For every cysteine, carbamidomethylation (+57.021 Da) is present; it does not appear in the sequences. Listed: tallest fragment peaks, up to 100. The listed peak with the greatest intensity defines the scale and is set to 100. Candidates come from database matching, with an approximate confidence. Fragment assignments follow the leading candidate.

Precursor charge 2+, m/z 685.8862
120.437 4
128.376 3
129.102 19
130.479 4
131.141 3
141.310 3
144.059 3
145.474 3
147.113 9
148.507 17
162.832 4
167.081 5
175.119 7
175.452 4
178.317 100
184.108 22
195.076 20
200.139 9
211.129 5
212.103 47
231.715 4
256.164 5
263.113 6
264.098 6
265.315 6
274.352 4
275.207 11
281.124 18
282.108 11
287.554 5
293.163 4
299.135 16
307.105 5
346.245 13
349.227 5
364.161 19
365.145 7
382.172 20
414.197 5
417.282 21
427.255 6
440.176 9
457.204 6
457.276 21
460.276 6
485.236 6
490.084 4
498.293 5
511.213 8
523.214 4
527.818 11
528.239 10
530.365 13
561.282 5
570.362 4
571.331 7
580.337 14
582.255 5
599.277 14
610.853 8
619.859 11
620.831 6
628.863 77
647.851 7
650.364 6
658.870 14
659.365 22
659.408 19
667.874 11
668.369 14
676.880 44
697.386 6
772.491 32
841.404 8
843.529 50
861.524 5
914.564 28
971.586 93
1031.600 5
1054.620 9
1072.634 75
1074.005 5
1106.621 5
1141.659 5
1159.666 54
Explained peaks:
mz,ion
129.102,y1-H2O
147.113,y1
184.108,a2
195.076,b2-NH3
200.139,internal AK
212.103,b2
256.164,internal AAI
275.207,y2
281.124,b3-H2O
282.108,b3-NH3
299.135,b3
346.245,y3
382.172,b4-H2O
414.197,internal PSTGA
417.282,y4
427.255,internal AIEI
440.176,b5-NH3
457.204,b5
485.236,internal PSTGAA
511.213,b6-NH3
527.818,y11-H2O(2+)
528.239,b6
530.365,y5
571.331,y12-H2O(2+)
580.337,y12(2+)
582.255,b7-NH3
599.277,b7
619.859,y13-H2O(2+)
628.863,y13(2+)
659.408,y6
676.880,parent-H2O(2+)
772.491,y7
841.404,b9
843.529,y8
914.564,y9
971.586,y10
1054.620,y11-H2O
1072.634,y11
1141.659,y12-H2O
1159.666,y12
Putative IDs:
1. NPSTGAAIEIAAKK (almost certain, 99%)
Mods: none; Elemental formula: C59H103N17O20; Mass error: +1.0 ppm; Explained intensity: 68%; Cleavages seen: 13 of 13; Observed mass: 1369.758 Da; Order taken from the database: none

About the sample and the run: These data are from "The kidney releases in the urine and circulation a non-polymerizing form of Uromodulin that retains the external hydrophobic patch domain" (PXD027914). Conditions of this sample: organism: Homo sapiens; method: Orbitrap Fusion Lumos, trypsin digest, EThcD. Digest: trypsin. Peptide fragmentation: HCD.